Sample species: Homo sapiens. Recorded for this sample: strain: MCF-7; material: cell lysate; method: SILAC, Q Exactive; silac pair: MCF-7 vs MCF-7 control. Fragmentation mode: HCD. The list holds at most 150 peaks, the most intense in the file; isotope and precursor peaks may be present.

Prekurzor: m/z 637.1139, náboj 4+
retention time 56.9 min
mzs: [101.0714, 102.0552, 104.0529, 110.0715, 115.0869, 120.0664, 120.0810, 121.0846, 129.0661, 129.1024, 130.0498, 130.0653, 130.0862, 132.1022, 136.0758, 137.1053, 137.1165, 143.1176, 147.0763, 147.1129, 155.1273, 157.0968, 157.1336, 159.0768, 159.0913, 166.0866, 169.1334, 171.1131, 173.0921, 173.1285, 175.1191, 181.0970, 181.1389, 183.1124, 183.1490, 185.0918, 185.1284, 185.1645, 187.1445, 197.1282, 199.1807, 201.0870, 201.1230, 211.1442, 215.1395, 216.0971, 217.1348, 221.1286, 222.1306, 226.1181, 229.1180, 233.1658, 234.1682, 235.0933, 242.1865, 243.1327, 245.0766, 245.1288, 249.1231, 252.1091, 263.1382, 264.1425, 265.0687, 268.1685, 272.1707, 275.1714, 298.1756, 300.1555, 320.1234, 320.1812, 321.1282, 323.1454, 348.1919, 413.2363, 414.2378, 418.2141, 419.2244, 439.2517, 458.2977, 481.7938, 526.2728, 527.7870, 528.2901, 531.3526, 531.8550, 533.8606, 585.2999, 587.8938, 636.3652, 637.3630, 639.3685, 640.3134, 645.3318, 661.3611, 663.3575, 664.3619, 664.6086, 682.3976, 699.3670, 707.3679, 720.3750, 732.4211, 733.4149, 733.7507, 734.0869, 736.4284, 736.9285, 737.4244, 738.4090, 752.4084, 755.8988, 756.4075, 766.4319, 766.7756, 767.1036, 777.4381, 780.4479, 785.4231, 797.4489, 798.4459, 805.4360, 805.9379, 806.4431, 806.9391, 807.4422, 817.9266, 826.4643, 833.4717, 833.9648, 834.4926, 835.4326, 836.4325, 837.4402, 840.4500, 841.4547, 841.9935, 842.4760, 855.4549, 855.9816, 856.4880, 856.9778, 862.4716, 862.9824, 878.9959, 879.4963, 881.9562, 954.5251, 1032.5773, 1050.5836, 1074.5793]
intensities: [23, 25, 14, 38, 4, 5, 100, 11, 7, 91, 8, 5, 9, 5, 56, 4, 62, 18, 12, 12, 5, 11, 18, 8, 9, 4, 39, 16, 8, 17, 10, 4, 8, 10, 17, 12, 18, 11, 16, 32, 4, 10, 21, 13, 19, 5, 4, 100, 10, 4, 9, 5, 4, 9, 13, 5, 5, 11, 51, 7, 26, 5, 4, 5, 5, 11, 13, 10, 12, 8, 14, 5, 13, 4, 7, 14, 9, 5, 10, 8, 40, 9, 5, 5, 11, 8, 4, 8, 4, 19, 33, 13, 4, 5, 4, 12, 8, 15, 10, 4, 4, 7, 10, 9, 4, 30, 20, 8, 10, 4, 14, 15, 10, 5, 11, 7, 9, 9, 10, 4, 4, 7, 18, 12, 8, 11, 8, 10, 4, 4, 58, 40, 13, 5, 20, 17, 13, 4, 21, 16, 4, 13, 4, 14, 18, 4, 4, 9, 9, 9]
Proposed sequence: TFVAELKGLDPARVNVPVIGGHAGK - 0.90
Chemical formula: C115H189N33O32 | Calculated mass: 2544.4176 Da | Mass error: +3.5 ppm | Backbone bonds with an ion: 12 of 24 | From protein: Malate dehydrogenase, mitochondrial (MDH2, P40926) | Taxon: Homo sapiens
Peak annotations: 102.0552 (imm E) | 110.0715 (imm H) | 120.0810 (imm F) | 121.0846 (imm F iso1) | 129.1024 (y1-H2O+) | 130.0862 (y1-NH3+) | 147.1129 (y1+) | 221.1286 (a2+) | 222.1306 (a2+ iso1) | 249.1231 (b2+) | 252.1091 (int(GGH)) | 275.1714 (y3+) | 300.1555 (int(VAE)) | 320.1812 (y7++) | 323.1454 (int(GGHA)) | 348.1919 (b3+) | 413.2363 (int(VAEL)) | 414.2378 (int(KGLD)) | 419.2244 (b4+) | 526.2728 (y6+) | 661.3611 (b6+) | 733.4149 (y22+++) | 733.7507 (y22+++ iso1) | 734.0869 (y22+++ iso2) | 736.4284 (y15++) | 736.9285 (y15++ iso1) | 737.4244 (y15++ iso2) | 766.4319 (y23+++) | 785.4231 (y16-NH3++) | 797.4489 (b15-H2O++) | 806.4431 (b15++) | 806.9391 (b15++ iso1) | 807.4422 (b15++ iso2) | 855.9816 (b16++) | 856.4880 (b16++ iso1) | 878.9959 (y18++) | 879.4963 (y18++ iso1) | 1074.5793 (b10+)